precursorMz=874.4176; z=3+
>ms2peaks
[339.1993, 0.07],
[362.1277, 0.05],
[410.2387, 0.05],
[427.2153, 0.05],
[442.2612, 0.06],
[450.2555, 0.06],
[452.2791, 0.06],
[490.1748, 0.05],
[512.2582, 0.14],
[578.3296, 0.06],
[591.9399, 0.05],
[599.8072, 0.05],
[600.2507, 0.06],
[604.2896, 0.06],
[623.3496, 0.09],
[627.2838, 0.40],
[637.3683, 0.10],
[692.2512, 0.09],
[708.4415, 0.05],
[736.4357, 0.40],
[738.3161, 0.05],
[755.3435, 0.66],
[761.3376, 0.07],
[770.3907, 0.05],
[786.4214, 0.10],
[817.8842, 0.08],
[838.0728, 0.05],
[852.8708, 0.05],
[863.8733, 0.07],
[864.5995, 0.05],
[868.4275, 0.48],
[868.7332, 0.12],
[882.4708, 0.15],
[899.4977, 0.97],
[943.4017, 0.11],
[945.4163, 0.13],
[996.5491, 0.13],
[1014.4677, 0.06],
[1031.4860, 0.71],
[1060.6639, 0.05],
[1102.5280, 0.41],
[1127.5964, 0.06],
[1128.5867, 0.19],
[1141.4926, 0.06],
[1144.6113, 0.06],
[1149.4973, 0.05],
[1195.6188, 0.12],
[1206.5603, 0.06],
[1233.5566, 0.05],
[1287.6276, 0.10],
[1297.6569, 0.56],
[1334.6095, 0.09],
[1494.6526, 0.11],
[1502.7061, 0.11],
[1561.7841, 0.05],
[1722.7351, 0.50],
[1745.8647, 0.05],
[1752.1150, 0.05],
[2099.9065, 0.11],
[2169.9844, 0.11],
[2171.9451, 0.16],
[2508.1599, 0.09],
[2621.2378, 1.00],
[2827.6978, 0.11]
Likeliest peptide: LPLQANVYPMC[+57.0215]TMAYIQDAEHR
Certainty: very high
Molecular formula: C114H177N31O34S3
Share of listed intensity explained: 72%
Cleavages seen: 16 of 21
Protein: Alpha-mannosidase 2 (Man2a1, P27046)
Location: 911-932
Order not shown by the fragments: P2-L3, A5-N6, A19-R22
Ions assigned: {"512.26": "y4", "627.28": "y5", "755.34": "y6", "868.43": "y7", "1031.49": "y8", "1102.53": "y9", "1233.56": "y10", "1334.61": "y11", "1494.65": "y12", "1722.74": "y14", "943.40": "y15++", "2169.98": "y18", "1149.50": "y19++", "2508.16": "y21", "452.28": "b4", "637.37": "b6", "736.44": "b7", "899.50": "b8", "996.55": "b9", "1127.60": "b10", "1287.63": "b11", "738.32": "y6-NH3", "1014.47": "y8-NH3", "852.87": "y14-H2O++", "882.47": "b8-NH3", "1502.71": "b13-NH3", "708.44": "a7", "868.73": "precursor-NH3+++", "2621.24": "precursor", "410.24": "internal PLQA", "623.35": "internal PLQANV"}

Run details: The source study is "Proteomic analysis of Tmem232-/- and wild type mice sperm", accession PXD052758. The biological source of the sample is Mus musculus. Conditions of this sample: material: sperm from caudal epididymis; time: 8 weeks old; multiplexed genotypes: Tmem232 knockout and wild type. The protease here was trypsin. Which instrument? timsTOF Pro. Fragments with a clear isotope pattern were recalculated as singly charged ions.